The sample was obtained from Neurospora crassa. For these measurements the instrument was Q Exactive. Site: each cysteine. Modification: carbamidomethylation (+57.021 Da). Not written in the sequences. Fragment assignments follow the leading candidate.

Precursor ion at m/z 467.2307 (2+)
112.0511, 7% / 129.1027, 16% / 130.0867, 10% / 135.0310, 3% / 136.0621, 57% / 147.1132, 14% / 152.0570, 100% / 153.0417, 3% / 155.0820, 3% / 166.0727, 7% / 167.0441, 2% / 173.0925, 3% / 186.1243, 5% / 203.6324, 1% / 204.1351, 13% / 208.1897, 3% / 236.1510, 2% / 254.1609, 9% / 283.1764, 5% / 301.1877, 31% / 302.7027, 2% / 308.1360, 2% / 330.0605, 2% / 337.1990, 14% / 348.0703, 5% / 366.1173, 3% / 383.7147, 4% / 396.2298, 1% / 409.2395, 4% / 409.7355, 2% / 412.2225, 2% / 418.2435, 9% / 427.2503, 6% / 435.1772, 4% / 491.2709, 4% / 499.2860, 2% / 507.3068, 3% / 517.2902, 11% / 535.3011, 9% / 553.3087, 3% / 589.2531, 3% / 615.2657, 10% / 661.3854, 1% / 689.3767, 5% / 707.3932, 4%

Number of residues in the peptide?
Its length is 8 residues.

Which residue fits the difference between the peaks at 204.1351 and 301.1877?
The difference is 97.0526, which corresponds to proline (P), residue mass 97.0528.

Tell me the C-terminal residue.
K (lysine).

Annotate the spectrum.
147.11 [y1]; 204.14 [y2]; 301.19 [y3]; 499.29 [y5]; 254.16 [b2]; 435.18 [b3]; 129.10 [y1-18]; 130.09 [y1-17]; 186.12 [y2-18]; 283.18 [y3-18]; 236.15 [b2-18]; 337.20 [b3-98]; 535.30 [b5-98]; 615.27 [b5-18]; 308.14 [b5-18^2+]; 689.38 [b7-98]; 418.24 [prec-98^2+]

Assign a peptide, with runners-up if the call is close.
PRT[+79.9663]PTPGK
Conf.: secure, 99%

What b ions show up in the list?
b2 and b3.

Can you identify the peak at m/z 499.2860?
The ion y5 gives the peak at m/z 499.2860; it corresponds to the last 5 residues (PTPGK), charge 1+.